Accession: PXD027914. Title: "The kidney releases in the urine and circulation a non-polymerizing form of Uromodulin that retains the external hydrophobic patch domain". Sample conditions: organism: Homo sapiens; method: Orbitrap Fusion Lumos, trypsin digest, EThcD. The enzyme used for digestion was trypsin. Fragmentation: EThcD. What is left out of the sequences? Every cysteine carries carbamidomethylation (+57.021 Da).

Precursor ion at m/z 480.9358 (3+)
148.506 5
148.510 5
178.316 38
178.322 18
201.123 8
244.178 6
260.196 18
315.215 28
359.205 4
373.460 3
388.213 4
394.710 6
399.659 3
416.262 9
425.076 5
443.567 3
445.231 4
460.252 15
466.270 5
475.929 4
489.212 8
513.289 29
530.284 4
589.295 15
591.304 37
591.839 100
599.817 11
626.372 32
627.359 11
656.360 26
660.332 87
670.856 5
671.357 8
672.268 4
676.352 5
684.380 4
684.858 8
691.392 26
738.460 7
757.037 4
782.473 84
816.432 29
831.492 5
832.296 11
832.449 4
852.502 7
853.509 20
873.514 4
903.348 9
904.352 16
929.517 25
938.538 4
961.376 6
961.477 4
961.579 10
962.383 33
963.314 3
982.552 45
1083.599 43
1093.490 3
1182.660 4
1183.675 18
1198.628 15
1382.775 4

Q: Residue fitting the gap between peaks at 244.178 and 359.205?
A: Taking the difference yields 115.027, in agreement with aspartate (D), residue mass 115.027.

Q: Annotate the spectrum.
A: z2 = 244.178; y2 = 260.196; z3 = 359.205; z4 = 460.252; c5 = 513.289; z5 = 589.295; b11++ = 591.304; z10++ = 591.839; c11++ = 599.817; c6 = 626.372; z11++ = 627.359; c12++ = 656.360; z6 = 660.332; y6 = 676.352; z12++ = 684.380; c7 = 782.473; z7 = 816.432; y7 = 832.449; c8-H = 852.502; c8 = 853.509; z8 = 929.517; c9 = 982.552; c10 = 1083.599; z10 = 1182.660; z10+H = 1183.675; c11 = 1198.628

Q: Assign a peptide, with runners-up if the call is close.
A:
  GNARPIRAETDLK, 99%

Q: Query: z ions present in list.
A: z2, z3, z4, z5, z6, z7, z8, z10, z11 and z12.

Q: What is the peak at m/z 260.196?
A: The identity of the m/z 260.196 peak is y2: the last 2 residues (LK), charge 1+.

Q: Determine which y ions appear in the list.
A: y2, y6 and y7.